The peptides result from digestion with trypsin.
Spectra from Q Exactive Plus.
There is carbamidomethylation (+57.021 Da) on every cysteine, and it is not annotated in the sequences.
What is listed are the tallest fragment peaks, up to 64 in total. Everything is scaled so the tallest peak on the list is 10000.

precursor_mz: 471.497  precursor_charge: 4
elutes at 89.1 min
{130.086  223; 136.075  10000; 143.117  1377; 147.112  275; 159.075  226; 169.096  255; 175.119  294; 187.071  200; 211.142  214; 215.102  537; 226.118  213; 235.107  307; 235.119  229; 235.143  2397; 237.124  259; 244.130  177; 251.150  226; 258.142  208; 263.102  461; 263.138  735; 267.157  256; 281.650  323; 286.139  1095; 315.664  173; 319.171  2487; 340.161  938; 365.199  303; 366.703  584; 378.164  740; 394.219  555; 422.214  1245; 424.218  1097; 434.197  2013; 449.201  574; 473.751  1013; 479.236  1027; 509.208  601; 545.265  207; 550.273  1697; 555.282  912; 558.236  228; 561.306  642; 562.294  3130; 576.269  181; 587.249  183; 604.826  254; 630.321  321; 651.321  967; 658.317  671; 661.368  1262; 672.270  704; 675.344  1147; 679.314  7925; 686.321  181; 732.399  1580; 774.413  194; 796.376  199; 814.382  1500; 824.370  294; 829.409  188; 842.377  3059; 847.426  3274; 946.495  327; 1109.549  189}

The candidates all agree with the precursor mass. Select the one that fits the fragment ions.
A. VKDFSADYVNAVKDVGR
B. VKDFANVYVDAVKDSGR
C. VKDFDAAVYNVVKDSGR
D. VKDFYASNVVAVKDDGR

Choice B (VKDFANVYVDAVKDSGR). Matched ions (b and y): 1 for A, 17 for B, 6 for C and 2 for D.

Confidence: confident
Labelled peaks: Imm-Y (136.075) | int DA-CO (159.075) | y1 (175.119) | int DA (187.071) | b2-NH3 (211.142) | int VD (215.102) | int DF-CO (235.107) | int VY-CO (235.143) | b4-NH3²⁺ (237.124) | int KD (244.130) | int DF (263.102) | int VY (263.138) | y5²⁺ (281.650) | int VDA (286.139) | y3 (319.171) | y7²⁺ (366.703) | int YVD (378.164) | y8²⁺ (424.218) | y4 (434.197) | int YVDA (449.201) | y9²⁺ (473.751) | y5-NH3 (545.265) | y10²⁺ (555.282) | b5 (561.306) | y5 (562.294) | b6-NH3 (658.317) | y6 (661.368) | b6 (675.344) | y7 (732.399) | b7 (774.413) | y8-H2O (829.409) | y8 (847.426) | y9 (946.495) | y10 (1109.549)